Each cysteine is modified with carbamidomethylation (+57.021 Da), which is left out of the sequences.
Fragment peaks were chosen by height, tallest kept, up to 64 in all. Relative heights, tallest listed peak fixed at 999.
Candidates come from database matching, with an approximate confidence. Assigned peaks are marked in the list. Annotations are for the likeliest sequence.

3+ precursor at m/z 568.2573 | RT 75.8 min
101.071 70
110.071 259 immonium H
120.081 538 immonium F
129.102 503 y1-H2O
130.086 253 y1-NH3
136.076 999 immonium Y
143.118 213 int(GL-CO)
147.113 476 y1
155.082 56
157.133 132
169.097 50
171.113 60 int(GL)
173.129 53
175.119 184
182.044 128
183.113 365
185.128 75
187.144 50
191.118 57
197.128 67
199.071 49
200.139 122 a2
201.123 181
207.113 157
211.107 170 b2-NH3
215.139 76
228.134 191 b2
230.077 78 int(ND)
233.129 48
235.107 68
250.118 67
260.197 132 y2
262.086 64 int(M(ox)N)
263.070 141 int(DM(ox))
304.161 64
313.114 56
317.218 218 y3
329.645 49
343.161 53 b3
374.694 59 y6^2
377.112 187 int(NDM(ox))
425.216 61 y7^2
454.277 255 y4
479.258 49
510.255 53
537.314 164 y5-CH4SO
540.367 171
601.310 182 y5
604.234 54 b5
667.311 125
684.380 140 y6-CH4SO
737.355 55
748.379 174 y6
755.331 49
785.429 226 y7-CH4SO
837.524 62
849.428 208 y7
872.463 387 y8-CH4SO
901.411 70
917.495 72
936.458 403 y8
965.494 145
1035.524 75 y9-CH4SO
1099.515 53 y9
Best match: LNDM(ox)NYSTFM(ox)HGLK
How sure: 99%
Elemental formula: C73H111N19O24S2
Calculated mass: 1701.7491 Da
Observed mass: 1701.750 Da
Order not fixed by the main ion series: L1-N2, M4-N5

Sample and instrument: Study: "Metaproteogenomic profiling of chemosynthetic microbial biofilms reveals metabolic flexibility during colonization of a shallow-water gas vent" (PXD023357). Metaproteogenomic study of filamentous chemosynthetic microbial biofilms at a shallow-water CO2/H2S gas vent, comparing a young biofilm (grown 4 days on glass slides) with an established filament community on rocks. One sample of each stage was analysed by label-free metaproteomics, with metagenomes used for protein identification. Sample details: organism: microbial mat metagenome (Epsilon- and Gammaproteobacteria); material: filamentous microbial biofilm; setting: shallow-water marine gas vent, about 3 m depth; extract: total protein, Laemmli buffer and urea, in-gel trypsin digest; method: label-free nanoLC-MS/MS, C18, Q Exactive HF, data-dependent acquisition. The digestion used trypsin.